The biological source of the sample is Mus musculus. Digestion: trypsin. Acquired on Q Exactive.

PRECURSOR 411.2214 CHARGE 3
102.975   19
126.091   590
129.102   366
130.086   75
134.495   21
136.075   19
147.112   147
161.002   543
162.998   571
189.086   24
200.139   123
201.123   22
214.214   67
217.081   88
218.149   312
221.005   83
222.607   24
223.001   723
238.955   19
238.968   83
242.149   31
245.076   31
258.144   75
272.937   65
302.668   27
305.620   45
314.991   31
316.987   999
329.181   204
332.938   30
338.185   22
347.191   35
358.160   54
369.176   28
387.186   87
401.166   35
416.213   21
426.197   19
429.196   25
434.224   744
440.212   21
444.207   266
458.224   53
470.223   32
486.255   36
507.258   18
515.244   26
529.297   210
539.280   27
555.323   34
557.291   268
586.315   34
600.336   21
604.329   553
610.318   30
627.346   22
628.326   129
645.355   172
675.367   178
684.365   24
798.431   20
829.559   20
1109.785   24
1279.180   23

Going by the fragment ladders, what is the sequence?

The precursor is at m/z 411.2214, its charge is 3+, and its neutral mass is 1230.642 Da.

y series, C-terminal end first, starting from the mass of water plus a proton (19.018):
y1 147.112: +128.094 = K
y2 218.149: +71.037 = A
y3 347.191: +129.042 = E
y4 434.224: +87.033 = S
y ion 604.329: +170.105 = a gap that may be A + V, or G + L/I (this step gives no order)
y ion 675.367: +71.038 = A
Step from the last y ion to MH+: 556.28 = residues not identified by this step

b series read N-terminus first; origin at a proton (1.007):
b2 200.139: +199.132 = a gap that may be A + K (this step gives no order)
b3 329.181: +129.042 = E
b4 444.207: +115.026 = D
b5 557.291: +113.084 = L/I
b6 628.326: +71.035 = A
b ion 798.431: +170.105 = a gap that may be A + V, or G + L/I (this step gives no order)

These singly charged ions give only part of the sequence: (199.132 Da)EDLA(170.105 Da)SEAK. Read L as L or I.

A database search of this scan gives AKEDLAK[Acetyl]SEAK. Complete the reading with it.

AK accounts for the 199.132 gap (calc. 199.132).
K[Acetyl] accounts for the 170.105 gap (calc. 170.106).
The peptide's calculated mass is 1230.646 Da.

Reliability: almost certain, 99%
Identified fragments: 126.091 immonium K(ac)-NH3, 129.102 y1-H2O, 130.086 y1-NH3, 147.112 y1, 200.139 b2, 201.123 y2-NH3, 218.149 y2, 222.607 b4 2+, 302.668 y5 2+, 329.181 b3, 338.185 y6 2+, 347.191 y3, 358.160 int EDL, 369.176 int K[Acetyl]SE-H2O, 387.186 int K[Acetyl]SE, 416.213 y4-H2O, 426.197 b4-H2O, 429.196 int EDLA, 434.224 y4, 444.207 b4, 458.224 int AK[Acetyl]SE, 486.255 int KEDL, 529.297 a5, 539.280 b5-H2O, 557.291 b5, 586.315 y5-H2O, 600.336 a6, 604.329 y5, 610.318 b6-H2O, 628.326 b6, 675.367 y6, 798.431 b7